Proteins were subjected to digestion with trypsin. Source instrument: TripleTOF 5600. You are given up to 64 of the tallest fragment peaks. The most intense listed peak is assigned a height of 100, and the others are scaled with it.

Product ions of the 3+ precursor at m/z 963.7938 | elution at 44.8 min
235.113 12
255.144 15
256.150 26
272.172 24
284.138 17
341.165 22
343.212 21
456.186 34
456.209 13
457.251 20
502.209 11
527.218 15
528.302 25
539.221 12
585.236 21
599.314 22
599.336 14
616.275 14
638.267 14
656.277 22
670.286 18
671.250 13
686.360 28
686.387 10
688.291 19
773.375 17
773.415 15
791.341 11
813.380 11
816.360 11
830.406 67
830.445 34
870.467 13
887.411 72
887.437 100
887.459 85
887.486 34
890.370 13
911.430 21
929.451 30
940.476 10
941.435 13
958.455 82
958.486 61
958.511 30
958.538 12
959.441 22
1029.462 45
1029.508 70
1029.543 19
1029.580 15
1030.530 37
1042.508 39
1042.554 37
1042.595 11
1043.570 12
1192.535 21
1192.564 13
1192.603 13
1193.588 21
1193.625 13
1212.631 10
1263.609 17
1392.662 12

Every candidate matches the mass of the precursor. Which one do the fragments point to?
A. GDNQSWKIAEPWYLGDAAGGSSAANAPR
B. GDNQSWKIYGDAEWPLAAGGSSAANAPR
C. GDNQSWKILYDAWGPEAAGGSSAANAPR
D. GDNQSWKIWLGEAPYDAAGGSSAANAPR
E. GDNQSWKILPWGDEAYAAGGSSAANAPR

E; GDNQSWKILPWGDEAYAAGGSSAANAPR.

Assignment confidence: secure, 99%
Annotated peaks: 255.144 y2-NH3; 256.150 internal PW-CO; 272.172 y2; 284.138 internal PW; 341.165 internal PWG; 343.212 y3; 456.186 internal PWGD; 456.209 b8-H2O^2; 457.251 y4; 502.209 b5; 528.302 y5; 585.236 internal PWGDE; 599.336 y6; 656.277 internal PWGDEA; 671.250 b6-NH3; 686.360 y7; 688.291 b6; 773.375 y8; 813.380 y9-NH3; 816.360 b7; 830.406 y9; 887.437 y10; 911.430 b8-H2O; 929.451 b8; 940.476 y11-H2O; 941.435 y11-NH3; 958.455 y11; 1029.508 y12; 1042.554 b9; 1043.570 b9 isotope; 1192.564 y13; 1263.609 y14; 1392.662 y15